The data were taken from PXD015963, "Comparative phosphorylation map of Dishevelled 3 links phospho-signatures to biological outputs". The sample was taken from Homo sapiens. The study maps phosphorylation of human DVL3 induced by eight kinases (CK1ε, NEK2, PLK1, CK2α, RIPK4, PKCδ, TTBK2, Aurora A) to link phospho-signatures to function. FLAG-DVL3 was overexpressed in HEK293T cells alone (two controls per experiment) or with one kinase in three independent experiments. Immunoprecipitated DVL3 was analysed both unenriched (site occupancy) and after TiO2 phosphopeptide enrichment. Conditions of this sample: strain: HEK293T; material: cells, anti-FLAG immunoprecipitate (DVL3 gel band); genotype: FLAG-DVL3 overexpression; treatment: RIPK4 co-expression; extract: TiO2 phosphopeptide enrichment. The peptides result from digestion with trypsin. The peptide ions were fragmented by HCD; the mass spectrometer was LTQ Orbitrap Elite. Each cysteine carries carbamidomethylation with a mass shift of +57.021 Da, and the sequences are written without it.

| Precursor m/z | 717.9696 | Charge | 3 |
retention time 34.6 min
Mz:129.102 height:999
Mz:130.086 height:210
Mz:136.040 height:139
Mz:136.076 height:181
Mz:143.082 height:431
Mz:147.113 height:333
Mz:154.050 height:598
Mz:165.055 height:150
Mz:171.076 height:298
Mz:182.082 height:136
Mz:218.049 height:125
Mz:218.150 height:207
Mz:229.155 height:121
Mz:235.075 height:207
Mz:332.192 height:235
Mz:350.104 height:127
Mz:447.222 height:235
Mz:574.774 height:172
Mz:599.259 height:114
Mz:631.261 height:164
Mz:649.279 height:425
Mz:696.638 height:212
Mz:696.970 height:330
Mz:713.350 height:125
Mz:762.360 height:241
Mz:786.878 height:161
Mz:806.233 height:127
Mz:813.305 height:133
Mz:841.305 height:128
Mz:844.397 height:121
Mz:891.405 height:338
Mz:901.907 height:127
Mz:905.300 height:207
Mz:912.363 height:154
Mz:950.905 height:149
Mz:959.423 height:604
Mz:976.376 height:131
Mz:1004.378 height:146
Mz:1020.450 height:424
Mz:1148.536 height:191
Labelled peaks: -
Proposed sequence: unassigned
Measured neutral mass: 2150.887 Da